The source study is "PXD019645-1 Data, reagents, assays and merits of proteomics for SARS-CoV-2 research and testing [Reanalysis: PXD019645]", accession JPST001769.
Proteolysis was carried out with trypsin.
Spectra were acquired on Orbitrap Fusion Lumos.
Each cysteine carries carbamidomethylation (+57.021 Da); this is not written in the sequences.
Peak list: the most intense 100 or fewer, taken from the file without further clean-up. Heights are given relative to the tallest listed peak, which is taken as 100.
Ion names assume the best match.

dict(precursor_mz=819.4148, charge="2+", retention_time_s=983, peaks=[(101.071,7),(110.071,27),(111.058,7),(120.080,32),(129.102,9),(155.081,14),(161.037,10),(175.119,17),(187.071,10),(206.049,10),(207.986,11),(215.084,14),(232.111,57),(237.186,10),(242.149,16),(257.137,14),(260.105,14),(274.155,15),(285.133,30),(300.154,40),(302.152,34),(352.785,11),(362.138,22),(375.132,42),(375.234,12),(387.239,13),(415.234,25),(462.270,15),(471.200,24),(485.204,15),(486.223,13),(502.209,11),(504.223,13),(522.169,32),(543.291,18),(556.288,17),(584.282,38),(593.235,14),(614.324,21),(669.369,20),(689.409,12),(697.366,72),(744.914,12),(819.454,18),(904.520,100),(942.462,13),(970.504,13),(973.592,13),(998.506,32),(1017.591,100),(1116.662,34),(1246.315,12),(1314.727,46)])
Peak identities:
y(1) +R 175.12
y(3) +TV 375.23
y(4) +S 462.27
y(8) 904.52
y(9) +I 1017.59
y(10) +V 1116.66
b(2) +CV 260.11
b(3) +D 375.13
b(4) +M(+15.99) 522.17
y(12)-CH4SO 1314.73
a(2) 232.11
internal-VDM(+15.99) 362.14
Peptide candidates:
#1 CVDM(+15.99)VISELISTVR (99%)
Modified residues: oxidation on M4 | Formula: C68H120N18O24S2 | Monoisotopic mass: 1636.8164 Da | Error: -0.8 ppm | Matched intensity: 39% | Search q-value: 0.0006 | Neutral mass: 1636.815 Da | Order not shown by the fragments: C1-V2, S7-I10, T12-V13